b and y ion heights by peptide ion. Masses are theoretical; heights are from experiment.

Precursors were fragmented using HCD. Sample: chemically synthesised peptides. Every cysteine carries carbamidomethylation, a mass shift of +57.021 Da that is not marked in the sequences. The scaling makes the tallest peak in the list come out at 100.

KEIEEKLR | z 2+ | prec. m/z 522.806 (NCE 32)
[175.119,15] = y1
[258.145,9] = b2
[288.203,6] = y2
[371.229,9] = b3
[394.237,6] = y6 2+
[416.298,12] = y3
[458.759,9] = y7 2+
[545.341,21] = y4
[674.383,49] = y5
[787.467,100] = y6
[916.510,97] = y7

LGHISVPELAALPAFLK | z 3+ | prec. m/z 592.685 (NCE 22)
[147.113,2] = y1
[260.197,2] = y2
[288.181,6] = y5 2+
[308.172,1] = b3
[344.723,6] = y6 2+
[352.708,5] = b7 2+
[380.242,1] = y7 2+
[407.265,1] = y3
[415.760,9] = y8 2+
[417.229,17] = b8 2+
[421.256,3] = b4
[472.302,12] = y9 2+
[473.771,56] = b9 2+
[478.302,1] = y4
[508.288,1] = b5
[509.290,65] = b10 2+
[544.809,49] = b11 2+
[575.355,100] = y5
[585.350,15] = y11 2+
[601.351,9] = b12 2+
[607.356,22] = b6
[688.439,34] = y6
[759.476,67] = y7
[830.513,43] = y8
[833.452,36] = b8
[943.598,7] = y9
[946.536,11] = b9
[1017.573,3] = b10
[1072.640,2] = y10
[1088.610,10] = b11

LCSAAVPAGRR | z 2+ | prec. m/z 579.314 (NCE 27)
[175.119,42] = y1
[274.122,32] = b2
[278.669,10] = y5 2+
[361.154,6] = b3
[363.722,3] = y7 2+
[399.241,6] = y8 2+
[432.191,6] = b4
[442.757,19] = y9 2+
[522.772,35] = y10 2+
[556.331,100] = y5
[602.297,19] = b6
[655.400,19] = y6
[726.437,10] = y7
[797.474,3] = y8
[884.506,26] = y9
[983.509,19] = b10

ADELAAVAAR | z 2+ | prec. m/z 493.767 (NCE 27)
[175.119,3] = y1
[187.071,30] = b2
[246.156,6] = y2
[279.672,1] = y6 2+
[316.114,49] = b3
[317.193,21] = y3
[336.214,1] = y7 2+
[400.735,2] = y8 2+
[416.262,28] = y4
[429.198,18] = b4
[458.248,4] = y9 2+
[487.299,70] = y5
[500.235,12] = b5
[558.336,100] = y6
[571.272,5] = b6
[670.341,2] = b7
[671.420,30] = y7
[741.378,2] = b8
[800.462,13] = y8
[915.489,2] = y9